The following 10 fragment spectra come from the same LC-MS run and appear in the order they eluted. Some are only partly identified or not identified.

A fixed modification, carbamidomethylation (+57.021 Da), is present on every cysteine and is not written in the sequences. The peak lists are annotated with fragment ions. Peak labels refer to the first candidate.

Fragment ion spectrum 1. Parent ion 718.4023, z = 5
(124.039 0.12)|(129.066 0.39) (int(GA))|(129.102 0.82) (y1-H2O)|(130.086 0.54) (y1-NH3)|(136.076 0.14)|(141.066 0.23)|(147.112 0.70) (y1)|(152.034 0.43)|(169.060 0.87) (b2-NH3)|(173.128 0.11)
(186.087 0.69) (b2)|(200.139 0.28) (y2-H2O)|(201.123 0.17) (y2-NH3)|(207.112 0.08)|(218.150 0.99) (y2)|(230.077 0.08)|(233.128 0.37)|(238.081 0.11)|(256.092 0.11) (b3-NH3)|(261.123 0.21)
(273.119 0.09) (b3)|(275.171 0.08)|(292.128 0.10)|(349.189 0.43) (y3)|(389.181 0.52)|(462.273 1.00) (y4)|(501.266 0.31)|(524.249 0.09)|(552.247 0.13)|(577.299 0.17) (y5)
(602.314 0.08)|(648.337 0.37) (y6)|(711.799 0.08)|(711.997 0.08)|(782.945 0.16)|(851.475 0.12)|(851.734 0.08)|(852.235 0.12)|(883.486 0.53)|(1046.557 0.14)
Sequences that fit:
* GQSEEIQKKRTRRAVKFQRAITGASLADIMAK (0.90)
Bond coverage: 8 of 31; Observed mass: 3586.975 Da

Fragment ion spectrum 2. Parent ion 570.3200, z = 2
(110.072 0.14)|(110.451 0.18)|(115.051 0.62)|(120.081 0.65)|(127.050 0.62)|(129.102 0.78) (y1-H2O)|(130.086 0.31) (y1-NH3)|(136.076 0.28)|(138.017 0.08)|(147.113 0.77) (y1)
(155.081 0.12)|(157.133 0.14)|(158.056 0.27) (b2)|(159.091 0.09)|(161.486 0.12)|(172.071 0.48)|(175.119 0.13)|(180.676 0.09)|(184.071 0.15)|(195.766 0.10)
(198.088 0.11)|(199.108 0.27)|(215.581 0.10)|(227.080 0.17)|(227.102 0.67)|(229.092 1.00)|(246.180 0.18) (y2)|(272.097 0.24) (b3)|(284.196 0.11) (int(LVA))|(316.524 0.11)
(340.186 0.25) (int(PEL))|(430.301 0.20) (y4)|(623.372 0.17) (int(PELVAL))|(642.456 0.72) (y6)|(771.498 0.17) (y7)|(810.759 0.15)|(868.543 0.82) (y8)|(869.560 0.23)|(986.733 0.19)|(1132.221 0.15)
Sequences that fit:
* [Carbamyl]-GGNPELVALVK (0.90)
Bond coverage: 7 of 10; Observed mass: 1138.625 Da

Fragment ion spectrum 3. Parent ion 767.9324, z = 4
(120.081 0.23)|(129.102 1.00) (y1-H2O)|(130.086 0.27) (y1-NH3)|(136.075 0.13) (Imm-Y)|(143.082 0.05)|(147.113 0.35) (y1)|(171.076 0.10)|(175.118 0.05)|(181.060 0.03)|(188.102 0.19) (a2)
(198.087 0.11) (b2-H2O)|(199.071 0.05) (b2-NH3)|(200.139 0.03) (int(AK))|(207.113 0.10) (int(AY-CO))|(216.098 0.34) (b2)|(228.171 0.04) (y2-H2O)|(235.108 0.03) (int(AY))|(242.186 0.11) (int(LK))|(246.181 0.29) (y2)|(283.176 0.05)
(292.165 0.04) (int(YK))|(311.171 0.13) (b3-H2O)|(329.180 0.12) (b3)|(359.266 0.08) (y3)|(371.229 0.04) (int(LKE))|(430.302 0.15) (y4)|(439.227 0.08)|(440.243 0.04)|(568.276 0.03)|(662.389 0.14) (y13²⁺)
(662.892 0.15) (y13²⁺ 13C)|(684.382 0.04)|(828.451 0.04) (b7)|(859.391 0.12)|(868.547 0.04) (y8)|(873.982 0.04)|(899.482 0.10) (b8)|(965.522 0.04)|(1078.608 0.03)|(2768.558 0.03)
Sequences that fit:
* NTLKELEAKAYKQIDARGGNPELVALVK (0.90)
Bond coverage: 10 of 27; Observed mass: 3067.700 Da

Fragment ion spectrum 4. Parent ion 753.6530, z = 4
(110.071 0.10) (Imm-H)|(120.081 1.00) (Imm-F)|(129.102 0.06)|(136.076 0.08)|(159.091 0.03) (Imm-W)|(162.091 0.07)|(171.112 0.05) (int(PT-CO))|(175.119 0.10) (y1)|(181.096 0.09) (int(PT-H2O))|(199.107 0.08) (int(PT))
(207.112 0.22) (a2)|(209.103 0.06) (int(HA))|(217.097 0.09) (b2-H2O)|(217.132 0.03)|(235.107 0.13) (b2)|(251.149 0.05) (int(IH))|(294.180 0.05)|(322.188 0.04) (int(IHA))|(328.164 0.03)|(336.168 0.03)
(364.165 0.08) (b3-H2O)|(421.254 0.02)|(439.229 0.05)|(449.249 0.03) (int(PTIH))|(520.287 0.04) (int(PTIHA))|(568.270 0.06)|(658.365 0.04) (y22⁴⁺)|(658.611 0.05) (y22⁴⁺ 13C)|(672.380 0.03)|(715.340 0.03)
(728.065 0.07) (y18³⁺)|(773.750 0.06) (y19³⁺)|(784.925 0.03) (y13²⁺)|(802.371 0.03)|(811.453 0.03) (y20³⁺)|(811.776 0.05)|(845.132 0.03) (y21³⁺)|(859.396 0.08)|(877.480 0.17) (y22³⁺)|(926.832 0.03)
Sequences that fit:
* FSFPTIHAIWSRPESTQVQNILRQR (0.90)
Bond coverage: 8 of 24; Observed mass: 3010.583 Da

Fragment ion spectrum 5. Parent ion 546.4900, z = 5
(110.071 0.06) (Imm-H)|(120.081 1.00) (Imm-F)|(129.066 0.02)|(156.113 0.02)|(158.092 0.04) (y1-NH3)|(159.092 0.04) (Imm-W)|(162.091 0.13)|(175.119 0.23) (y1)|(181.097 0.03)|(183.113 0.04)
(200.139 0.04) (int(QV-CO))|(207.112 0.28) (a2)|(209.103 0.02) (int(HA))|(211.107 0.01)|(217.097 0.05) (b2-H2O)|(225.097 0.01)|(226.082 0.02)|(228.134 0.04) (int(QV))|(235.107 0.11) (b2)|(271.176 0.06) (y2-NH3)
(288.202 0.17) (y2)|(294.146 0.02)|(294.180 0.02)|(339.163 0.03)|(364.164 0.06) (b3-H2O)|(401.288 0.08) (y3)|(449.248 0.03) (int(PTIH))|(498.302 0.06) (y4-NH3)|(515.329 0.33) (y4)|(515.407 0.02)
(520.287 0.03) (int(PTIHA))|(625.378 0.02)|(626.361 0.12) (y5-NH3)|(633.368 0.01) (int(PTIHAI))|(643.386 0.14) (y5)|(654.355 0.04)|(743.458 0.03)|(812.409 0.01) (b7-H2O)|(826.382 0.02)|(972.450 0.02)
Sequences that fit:
* FSFPTIHAIWSRPESTQVQNILR isolated at M+1 (0.50)
* FSFPTIHAIWSRPESTQ[Deamidated]VQNILR (0.40)
Observed mass: 2727.414 Da (M+1 peak)

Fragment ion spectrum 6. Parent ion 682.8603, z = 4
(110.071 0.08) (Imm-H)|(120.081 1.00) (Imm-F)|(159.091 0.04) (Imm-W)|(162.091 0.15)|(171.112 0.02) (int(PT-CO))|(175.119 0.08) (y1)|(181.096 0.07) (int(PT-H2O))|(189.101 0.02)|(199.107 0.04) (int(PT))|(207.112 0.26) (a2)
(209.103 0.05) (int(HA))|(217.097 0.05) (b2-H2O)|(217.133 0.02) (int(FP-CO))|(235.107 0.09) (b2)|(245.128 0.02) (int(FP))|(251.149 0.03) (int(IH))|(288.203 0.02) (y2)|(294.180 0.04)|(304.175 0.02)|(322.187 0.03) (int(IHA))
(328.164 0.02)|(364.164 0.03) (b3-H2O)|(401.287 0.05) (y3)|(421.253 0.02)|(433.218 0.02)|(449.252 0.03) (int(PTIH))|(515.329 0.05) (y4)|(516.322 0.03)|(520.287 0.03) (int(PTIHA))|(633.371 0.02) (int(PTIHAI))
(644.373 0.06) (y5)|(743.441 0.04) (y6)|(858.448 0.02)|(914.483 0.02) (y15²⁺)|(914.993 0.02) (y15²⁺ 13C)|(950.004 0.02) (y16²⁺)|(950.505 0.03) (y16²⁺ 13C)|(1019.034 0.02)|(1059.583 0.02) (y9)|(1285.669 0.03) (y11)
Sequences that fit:
* FSFPTIHAIWSRPESTQVQ[Deamidated]NILR (0.75)
* FSFPTIHAIWSRPESTQVQN[Deamidated]ILR (0.20)
Observed mass: 2727.412 Da

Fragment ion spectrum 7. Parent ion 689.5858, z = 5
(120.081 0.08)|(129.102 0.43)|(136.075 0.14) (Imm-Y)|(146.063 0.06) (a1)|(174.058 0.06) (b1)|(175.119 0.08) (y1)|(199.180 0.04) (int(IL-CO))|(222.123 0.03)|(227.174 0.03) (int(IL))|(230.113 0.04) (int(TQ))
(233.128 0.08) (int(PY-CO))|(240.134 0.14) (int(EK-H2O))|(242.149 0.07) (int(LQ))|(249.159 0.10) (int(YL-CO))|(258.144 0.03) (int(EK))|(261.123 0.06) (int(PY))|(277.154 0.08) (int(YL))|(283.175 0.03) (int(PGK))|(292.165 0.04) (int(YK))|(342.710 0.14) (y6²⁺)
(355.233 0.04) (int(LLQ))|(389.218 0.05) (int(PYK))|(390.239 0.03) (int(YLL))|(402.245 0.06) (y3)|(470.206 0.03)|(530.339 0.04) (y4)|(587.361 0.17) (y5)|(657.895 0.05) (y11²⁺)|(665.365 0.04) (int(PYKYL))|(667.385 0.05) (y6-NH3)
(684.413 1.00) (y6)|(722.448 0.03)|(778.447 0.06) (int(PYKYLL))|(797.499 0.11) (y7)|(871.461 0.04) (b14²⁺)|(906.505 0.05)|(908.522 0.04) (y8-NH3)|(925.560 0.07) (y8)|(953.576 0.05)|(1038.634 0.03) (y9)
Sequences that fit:
* [Acetyl]-MEKTQETVQRILLEPYKYLLQLPGKQVR (0.90)
Bond coverage: 11 of 27; Observed mass: 3442.893 Da

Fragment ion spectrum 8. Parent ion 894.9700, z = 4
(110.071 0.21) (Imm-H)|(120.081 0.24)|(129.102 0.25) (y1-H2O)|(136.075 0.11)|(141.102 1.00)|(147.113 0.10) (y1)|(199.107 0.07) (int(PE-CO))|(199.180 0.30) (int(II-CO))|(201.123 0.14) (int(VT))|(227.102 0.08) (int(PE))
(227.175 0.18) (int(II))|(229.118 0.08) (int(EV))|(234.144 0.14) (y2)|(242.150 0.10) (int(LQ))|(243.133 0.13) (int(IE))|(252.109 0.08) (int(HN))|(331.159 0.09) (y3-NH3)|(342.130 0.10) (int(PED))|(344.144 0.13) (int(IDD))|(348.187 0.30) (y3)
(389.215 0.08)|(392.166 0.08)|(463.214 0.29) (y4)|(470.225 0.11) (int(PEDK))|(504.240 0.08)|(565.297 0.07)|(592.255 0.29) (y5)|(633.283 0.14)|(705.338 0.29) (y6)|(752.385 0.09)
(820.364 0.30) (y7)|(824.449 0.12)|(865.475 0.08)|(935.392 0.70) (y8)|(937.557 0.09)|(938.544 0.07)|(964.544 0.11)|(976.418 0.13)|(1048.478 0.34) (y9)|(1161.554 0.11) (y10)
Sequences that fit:
* [Acetyl]-VPEDKLQIIIEVTEMLHNASLLIDDIEDNSK (0.90)
Bond coverage: 10 of 30; Observed mass: 3575.851 Da

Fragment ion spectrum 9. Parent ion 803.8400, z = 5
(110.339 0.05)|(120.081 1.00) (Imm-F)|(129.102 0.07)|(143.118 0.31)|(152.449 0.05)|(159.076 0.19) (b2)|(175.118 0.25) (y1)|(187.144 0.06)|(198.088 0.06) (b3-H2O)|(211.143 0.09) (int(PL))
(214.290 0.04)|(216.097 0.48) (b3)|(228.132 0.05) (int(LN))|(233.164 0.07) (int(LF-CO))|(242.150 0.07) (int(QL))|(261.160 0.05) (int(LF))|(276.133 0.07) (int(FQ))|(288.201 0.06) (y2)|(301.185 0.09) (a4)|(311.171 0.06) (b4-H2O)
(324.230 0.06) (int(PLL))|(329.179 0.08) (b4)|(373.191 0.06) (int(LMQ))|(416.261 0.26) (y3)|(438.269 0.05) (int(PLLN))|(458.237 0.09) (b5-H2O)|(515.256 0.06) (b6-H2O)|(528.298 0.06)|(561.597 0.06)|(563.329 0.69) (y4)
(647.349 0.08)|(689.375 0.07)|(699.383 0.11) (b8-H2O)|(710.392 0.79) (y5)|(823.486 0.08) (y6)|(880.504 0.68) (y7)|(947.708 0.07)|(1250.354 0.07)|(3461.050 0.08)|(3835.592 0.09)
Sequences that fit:
* TGGLFGLAVGLMQLFSDYKEDLKPLLNTLGLFFQIR (0.90)
Bond coverage: 10 of 35; Observed mass: 4014.164 Da

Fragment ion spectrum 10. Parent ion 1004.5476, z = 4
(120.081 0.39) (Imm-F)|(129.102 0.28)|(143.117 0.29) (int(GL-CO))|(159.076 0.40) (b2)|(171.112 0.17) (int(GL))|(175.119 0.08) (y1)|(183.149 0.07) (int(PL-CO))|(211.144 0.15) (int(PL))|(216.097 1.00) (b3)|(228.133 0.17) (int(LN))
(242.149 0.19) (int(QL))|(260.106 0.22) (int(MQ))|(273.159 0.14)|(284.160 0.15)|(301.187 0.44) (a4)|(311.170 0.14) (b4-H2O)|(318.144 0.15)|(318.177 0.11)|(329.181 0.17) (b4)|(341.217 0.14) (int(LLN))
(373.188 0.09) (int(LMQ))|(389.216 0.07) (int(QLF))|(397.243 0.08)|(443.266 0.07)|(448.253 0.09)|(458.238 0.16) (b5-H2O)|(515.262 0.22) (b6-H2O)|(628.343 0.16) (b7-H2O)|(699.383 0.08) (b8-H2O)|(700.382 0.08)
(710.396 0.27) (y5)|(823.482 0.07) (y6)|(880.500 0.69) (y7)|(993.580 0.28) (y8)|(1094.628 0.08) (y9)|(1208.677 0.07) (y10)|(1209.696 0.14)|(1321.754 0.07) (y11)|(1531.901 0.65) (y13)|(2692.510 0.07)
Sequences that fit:
* TGGLFGLAVGLMQLFSDYKEDLKPLLNTLGLFFQIR (0.90)
Bond coverage: 12 of 35; Observed mass: 4014.161 Da

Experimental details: In terms of species, the sample is from Homo sapiens. Protein digestion was performed with trypsin. Fragmentation = HCD.